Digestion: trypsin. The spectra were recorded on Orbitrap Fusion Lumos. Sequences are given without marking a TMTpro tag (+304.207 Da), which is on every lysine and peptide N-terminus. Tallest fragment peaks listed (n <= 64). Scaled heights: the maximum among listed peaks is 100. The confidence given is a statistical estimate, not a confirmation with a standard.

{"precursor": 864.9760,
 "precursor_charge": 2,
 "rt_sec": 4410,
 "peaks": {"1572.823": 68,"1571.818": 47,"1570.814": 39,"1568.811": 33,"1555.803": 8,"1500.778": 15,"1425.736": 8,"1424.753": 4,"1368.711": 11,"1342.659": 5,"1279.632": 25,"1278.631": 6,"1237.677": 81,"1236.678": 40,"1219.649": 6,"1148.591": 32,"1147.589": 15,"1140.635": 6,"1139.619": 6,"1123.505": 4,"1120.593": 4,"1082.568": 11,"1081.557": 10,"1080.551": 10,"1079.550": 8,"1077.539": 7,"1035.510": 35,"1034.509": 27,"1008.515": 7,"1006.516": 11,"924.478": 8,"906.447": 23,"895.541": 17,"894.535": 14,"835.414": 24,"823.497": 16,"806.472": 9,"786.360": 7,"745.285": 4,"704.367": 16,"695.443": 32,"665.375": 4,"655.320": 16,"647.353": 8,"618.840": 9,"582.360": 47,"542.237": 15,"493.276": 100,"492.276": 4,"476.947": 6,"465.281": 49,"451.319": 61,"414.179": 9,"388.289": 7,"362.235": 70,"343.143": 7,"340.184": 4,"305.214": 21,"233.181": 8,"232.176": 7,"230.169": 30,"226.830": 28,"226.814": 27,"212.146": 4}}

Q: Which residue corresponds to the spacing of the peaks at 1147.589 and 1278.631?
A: That is a gap of 131.042, so it matches methionine (M) (residue mass 131.040).

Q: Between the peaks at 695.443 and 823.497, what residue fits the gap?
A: That is a gap of 128.054, so it matches glutamine (Q) (residue mass 128.059).

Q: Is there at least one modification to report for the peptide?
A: None.

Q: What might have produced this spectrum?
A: GMPGGMAQLMK
Certainty: 0.99
Not ruled out: none

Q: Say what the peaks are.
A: 305.214 is intact tag; 343.143 is MPGG internal; 362.235 is b1; 414.179 is PGGMA internal; 451.319 is y1; 465.281 is a2; 493.276 is b2; 542.237 is PGGMAQ internal; 582.360 is y2; 618.840 is y9++; 647.353 is b4; 695.443 is y3; 704.367 is b5; 806.472 is y4-NH3; 823.497 is y4; 835.414 is b6; 894.535 is y5; 906.447 is b7; 1006.516 is a8; 1034.509 is b8; 1139.619 is y8; 1147.589 is b9; 1219.649 is y9-NH3; 1236.678 is y9; 1278.631 is b10

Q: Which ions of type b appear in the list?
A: b1, b2, b4, b5, b6, b7, b8, b9 and b10.

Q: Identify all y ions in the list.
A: y1, y2, y3, y4, y5, y8 and y9.

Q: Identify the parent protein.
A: Nucleoid-associated protein Bd3732 (Bd3732, Q6MH31), residues 3 to 13.

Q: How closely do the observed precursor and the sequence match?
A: Referenced to the computed m/z of 864.9764, the error is -0.4 ppm.